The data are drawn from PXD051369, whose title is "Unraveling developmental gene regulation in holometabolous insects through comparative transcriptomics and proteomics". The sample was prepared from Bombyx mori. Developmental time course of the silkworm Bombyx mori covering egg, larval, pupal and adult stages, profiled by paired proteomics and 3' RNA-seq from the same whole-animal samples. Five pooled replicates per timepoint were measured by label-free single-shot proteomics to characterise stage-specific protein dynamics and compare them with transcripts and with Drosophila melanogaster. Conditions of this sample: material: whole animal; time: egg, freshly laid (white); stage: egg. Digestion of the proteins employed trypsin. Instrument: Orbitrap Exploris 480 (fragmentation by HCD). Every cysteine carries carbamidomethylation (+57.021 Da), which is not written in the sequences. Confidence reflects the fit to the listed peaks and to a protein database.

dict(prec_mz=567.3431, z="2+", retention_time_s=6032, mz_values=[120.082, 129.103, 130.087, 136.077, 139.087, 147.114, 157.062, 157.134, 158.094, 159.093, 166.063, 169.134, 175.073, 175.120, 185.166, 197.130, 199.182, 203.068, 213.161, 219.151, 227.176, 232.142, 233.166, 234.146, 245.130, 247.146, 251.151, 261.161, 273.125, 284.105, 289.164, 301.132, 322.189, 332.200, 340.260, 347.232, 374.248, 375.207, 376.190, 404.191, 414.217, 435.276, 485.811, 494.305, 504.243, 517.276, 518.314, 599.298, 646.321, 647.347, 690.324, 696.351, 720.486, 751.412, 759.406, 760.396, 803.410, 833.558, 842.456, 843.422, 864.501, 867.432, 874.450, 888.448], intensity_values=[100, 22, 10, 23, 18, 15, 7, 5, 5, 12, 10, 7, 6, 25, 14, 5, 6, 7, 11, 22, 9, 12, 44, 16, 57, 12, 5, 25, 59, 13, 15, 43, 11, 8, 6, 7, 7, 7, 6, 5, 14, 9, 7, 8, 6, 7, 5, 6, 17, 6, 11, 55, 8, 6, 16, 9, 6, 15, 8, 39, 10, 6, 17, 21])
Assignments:
- 147.114: y1+
- 234.146: y2+
- 347.232: y3+
- 494.305: y4+
- 833.558: y7+
- 485.811: y8++
- 301.132: b2+
- 414.217: b3+
- 129.103: y1-H2O+
- 130.087: y1-NH3+
- 340.260: internal LLI
- 374.248: internal LIF
- 120.082: immonium F
- 136.077: immonium Y
Ranked matches:
1) YHLLIFLSK	99%
Modified residues: none | Monoisotopic mass: 1132.6645 Da | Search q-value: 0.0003 | Observed mass: 1132.672 Da
Likely also present: FIALWENNK, 2+, precursor 567.80. Ions: b2+ 261.161, b3+ 332.200, y4+ 504.243, y5+ 690.324, y6+ 803.410, b7+ 874.450